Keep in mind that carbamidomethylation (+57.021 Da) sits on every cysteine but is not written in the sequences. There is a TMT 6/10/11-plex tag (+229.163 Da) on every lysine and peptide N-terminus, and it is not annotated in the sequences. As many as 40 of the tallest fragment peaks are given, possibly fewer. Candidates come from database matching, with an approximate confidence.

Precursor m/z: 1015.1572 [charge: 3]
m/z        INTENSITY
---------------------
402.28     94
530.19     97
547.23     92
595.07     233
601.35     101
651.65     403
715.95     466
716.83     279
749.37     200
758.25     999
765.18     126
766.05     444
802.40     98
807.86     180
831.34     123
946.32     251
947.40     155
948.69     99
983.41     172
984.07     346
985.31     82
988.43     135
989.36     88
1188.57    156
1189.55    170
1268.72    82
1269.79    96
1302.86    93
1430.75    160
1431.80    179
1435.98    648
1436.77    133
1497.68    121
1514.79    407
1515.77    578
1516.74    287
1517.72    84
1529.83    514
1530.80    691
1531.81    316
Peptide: STEGPTGEAELEVPEGTLADDDAQNIR
How sure: 0.90
Chemical formula: C123[13C]4H204N33[15N]O52; Calculated mass: 3042.4468 Da; Precursor mass error: +1.0 ppm; Explained intensity: 55%; Backbone bonds with an ion: 12 of 26; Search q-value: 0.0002; Organism: Paratrimastix pyriformis; Precursor neutral mass: 3042.450 Da
Annotated peaks: y(3)+ (402.28), y(4)+ (530.19), b(3)+ (547.23), b(10)++ (595.07), y(5)+ (601.35), b(11)++ (651.65), b(12)++ (715.95), y(14)++ (758.25), b(6)+ (802.40), y(15)++ (807.86), y(7)+ (831.34), y(8)+ (946.32), y(8)+ 13C (947.40), b(17)-H2O++ (948.69), y(18)-H2O++ (984.07), b(8)+ (988.43), b(8)+ 13C (989.36), b(10)+ (1188.57), b(12)+ (1430.75), b(12)+ 13C (1431.80), y(14)-NH3+ (1497.68), y(14)+ (1514.79), b(13)+ (1529.83)

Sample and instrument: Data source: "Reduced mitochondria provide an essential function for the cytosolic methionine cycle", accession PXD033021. The sample analysed here came from Paratrimastix pyriformis. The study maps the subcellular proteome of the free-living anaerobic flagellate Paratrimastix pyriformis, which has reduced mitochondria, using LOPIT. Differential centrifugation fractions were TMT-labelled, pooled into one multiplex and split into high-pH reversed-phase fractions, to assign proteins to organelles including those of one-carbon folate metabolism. The sample: material: cells; tmt channels: differential centrifugation subcellular fractions (LOPIT). enzyme=trypsin. Acquisition: CID on Orbitrap Fusion. Fragment tolerance: 0.5 m/z.